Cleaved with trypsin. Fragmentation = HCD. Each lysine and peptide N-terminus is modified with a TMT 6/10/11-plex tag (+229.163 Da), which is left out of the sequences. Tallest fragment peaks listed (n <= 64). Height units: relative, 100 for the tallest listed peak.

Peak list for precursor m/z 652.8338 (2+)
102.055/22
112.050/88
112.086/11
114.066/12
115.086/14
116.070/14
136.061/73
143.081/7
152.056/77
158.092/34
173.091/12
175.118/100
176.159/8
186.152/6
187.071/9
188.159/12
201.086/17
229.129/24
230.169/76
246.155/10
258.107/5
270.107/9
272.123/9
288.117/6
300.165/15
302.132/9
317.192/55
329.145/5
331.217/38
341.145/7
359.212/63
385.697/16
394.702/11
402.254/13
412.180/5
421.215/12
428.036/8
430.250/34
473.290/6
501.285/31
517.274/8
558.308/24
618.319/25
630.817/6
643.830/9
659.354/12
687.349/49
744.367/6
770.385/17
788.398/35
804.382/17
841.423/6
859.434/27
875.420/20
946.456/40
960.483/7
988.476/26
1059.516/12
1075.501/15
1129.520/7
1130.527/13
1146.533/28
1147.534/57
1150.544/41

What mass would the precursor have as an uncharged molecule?
1303.653 Da; that is (m/z − 1.00728) times 2.

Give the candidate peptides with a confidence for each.
EAAGETAEAAR
Confidence in the match: 0.90

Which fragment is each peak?
E immonium = 102.055, R-NH3 immonium = 112.086, AA-CO internal = 115.086, AA internal = 143.081, y1-NH3 = 158.092, TA internal = 173.091, y1 = 175.118, GE internal = 187.071, AE internal = 201.086, y2-NH3 = 229.129, intact tag = 230.169, y2 = 246.155, AGE internal = 258.107, GET-H2O internal = 270.107, AEA internal = 272.123, GET internal = 288.117, y3-NH3 = 300.165, ETA internal = 302.132, y3 = 317.192, AAGE internal = 329.145, a1 = 331.217, b1 = 359.212, a2 = 402.254, b2 = 430.250, a3 = 473.290, b3 = 501.285, y5 = 517.274, b4 = 558.308, y6 = 618.319, precursor-H2O²⁺ = 643.830, a5 = 659.354, b5 = 687.349, b6-H2O = 770.385, b6 = 788.398, y8 = 804.382, b7-H2O = 841.423, b7 = 859.434, y9 = 875.420, y10 = 946.456, a8 = 960.483, b8 = 988.476, b9 = 1059.516

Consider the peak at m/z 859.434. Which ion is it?
Peak m/z 859.434 -> b7: the first 7 residues (EAAGETA), charge 1+.